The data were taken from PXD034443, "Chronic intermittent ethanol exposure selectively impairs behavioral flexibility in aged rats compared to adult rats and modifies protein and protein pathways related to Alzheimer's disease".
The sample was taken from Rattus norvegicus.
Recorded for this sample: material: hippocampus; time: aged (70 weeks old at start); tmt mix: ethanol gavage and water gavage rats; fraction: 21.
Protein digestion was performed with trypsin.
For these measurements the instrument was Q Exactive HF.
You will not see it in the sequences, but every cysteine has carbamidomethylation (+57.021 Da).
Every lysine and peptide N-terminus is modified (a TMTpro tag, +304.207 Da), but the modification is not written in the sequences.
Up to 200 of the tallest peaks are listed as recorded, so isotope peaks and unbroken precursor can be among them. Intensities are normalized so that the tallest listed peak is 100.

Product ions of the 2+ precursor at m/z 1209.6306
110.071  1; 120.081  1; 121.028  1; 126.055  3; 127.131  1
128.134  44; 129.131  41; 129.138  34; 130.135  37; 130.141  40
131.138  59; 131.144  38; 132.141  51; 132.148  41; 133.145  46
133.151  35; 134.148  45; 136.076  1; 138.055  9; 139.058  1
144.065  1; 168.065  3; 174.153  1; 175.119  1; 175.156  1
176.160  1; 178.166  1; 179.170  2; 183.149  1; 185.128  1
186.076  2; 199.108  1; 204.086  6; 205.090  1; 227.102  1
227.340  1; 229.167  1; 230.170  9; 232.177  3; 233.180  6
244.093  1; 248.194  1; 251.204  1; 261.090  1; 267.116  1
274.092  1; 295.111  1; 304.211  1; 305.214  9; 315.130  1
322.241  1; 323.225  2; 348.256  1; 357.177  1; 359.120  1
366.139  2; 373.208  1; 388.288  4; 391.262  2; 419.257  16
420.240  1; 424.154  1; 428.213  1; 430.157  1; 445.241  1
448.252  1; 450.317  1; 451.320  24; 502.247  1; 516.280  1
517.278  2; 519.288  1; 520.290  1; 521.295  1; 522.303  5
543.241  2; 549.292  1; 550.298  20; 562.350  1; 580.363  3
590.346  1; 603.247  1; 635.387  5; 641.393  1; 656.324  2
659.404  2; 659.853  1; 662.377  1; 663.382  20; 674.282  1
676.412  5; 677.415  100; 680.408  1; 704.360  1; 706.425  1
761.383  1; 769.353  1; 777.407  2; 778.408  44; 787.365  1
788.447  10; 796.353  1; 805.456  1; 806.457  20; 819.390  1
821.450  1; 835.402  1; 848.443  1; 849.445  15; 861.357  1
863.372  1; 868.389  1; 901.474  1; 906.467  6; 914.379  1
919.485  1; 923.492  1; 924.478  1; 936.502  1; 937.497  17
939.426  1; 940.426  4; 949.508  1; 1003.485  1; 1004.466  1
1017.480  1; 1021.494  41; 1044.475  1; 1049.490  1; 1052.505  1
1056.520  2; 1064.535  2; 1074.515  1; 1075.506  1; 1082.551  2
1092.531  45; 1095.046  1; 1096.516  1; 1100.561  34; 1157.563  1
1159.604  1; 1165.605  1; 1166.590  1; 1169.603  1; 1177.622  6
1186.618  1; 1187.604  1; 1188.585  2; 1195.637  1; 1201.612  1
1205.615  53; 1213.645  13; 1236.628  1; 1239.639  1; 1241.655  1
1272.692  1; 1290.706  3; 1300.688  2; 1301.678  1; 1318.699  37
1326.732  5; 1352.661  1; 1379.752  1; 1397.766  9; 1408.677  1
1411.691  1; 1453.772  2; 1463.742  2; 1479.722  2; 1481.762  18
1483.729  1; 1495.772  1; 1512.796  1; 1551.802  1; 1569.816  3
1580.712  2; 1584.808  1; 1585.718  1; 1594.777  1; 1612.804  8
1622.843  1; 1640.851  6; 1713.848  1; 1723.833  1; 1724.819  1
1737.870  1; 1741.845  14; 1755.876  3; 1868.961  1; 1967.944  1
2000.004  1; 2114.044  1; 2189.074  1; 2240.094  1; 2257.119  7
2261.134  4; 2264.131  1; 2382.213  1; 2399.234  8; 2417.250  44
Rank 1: NMIDAGDALIYMEPEK
Match probability: 0.99
Molecular formula: C94[13C]14H174N20[15N]4O33S2
Calculated mass: 2417.2468 Da
Mass error: -0.0 ppm
Explained intensity: 85%
Cleavages seen: 15 of 15
Organism: Rattus norvegicus
Fragment matches:
| m/z | ion |
|---|---|
| 127.13 | tag reporter |
| 128.13 | tag reporter |
| 129.13 | tag reporter |
| 129.14 | tag reporter |
| 130.14 | tag reporter |
| 130.14 | tag reporter |
| 131.14 | tag reporter |
| 131.14 | tag reporter |
| 132.14 | tag reporter |
| 132.15 | tag reporter |
| 133.15 | tag reporter |
| 133.15 | tag reporter |
| 134.15 | tag reporter |
| 136.08 | Imm-Y |
| 185.13 | internal AL |
| 199.11 | internal EP-CO |
| 227.10 | internal EP |
| 244.09 | internal DAG |
| 261.09 | internal ME |
| 267.12 | internal YM-CO |
| 295.11 | internal YM |
| 305.21 | intact tag |
| 315.13 | internal AGDA |
| 357.18 | internal IDAG |
| 359.12 | internal DAGD |
| 391.26 | a1 |
| 419.26 | b1 |
| 424.15 | internal YME |
| 451.32 | y1 |
| 522.30 | a2 |
| 550.30 | b2 |
| 562.35 | y2-H2O |
| 580.36 | y2 |
| 635.39 | a3 |
| 659.40 | y3-H2O |
| 663.38 | b3 |
| 677.42 | y3 |
| 761.38 | b4-NH3 |
| 778.41 | b4 |
| 788.45 | y4-H2O |
| 806.46 | y4 |
| 821.45 | a5 |
| 849.45 | b5 |
| 906.47 | b6 |
| 919.49 | y5-H2O |
| 937.50 | y5 |
| 1003.49 | b7-H2O |
| 1004.47 | b7-NH3 |
| 1021.49 | b7 |
| 1064.54 | a8 |
| 1074.52 | b8-H2O |
| 1075.51 | b8-NH3 |
| 1082.55 | y6-H2O |
| 1092.53 | b8 |
| 1100.56 | y6 |
| 1177.62 | a9 |
| 1187.60 | b9-H2O |
| 1188.59 | b9-NH3 |
| 1195.64 | y7-H2O |
| 1205.62 | b9 |
| 1213.65 | y7 |
| 1290.71 | a10 |
| 1300.69 | b10-H2O |
| 1318.70 | b10 |
| 1326.73 | y8 |
| 1379.75 | y9-H2O |
| 1397.77 | y9 |
| 1453.77 | a11 |
| 1463.74 | b11-H2O |
| 1481.76 | b11 |
| 1495.77 | y10-NH3 |
| 1512.80 | y10 |
| 1551.80 | y11-H2O |
| 1569.82 | y11 |
| 1584.81 | a12 |
| 1612.80 | b12 |
| 1622.84 | y12-H2O |
| 1640.85 | y12 |
| 1713.85 | a13 |
| 1723.83 | b13-H2O |
| 1737.87 | y13-H2O |
| 1741.85 | b13 |
| 1755.88 | y13 |
| 1868.96 | y14 |
| 1967.94 | b15 |
| 2000.00 | y15 |